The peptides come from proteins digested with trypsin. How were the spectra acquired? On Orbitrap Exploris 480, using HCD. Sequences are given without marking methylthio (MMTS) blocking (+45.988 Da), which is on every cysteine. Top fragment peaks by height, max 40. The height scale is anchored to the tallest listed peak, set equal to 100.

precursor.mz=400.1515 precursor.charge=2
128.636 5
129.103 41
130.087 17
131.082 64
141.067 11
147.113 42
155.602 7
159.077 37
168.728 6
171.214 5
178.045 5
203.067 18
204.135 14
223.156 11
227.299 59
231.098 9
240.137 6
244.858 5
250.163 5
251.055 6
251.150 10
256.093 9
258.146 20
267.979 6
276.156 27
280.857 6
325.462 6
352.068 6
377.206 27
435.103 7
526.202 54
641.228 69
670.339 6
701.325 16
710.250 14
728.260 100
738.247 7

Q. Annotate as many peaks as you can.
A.
y1 147.11
y2 276.16
y3 377.21
y4 526.20
y5 641.23
y6 728.26
b2 159.08
y1-H2O 129.10
y1-NH3 130.09
y2-H2O 258.15
y6-H2O 710.25
b2-H2O 141.07
b3-H2O 256.09
a2 131.08
SD internal 203.07
TE internal 231.10
CT internal 251.06

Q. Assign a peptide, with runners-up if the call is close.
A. ASDCTEK
Confidence: high
Alternatives: n/a